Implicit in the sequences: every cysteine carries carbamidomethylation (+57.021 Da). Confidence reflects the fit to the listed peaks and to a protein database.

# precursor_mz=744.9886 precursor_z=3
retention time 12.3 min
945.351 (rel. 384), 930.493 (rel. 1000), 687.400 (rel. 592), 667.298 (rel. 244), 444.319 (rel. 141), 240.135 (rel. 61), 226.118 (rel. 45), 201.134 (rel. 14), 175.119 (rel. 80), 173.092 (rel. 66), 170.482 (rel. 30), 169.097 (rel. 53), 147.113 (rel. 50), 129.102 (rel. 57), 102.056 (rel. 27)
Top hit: AEREGDDGDDDGAGGEGGEVVVK, probability 60%
Measured neutral mass: 2231.944 Da
Ions assigned:
945.351 (rel. 384) b9, 930.493 (rel. 1000) y10, 687.400 (rel. 592) y7, 667.298 (rel. 244) ?, 444.319 (rel. 141) y4, 240.135 (rel. 61) ?, 226.118 (rel. 45) ?, 201.134 (rel. 14) ?, 175.119 (rel. 80) ?, 173.092 (rel. 66) a2, 170.482 (rel. 30) ?, 169.097 (rel. 53) ?, 147.113 (rel. 50) y1, 129.102 (rel. 57) y1-H2O, 102.056 (rel. 27) imm E

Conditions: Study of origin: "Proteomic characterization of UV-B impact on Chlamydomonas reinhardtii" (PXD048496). The sample is from Chlamydomonas reinhardtii. For digestion, trypsin was used. Tandem mass spectra were obtained on Q Exactive HF.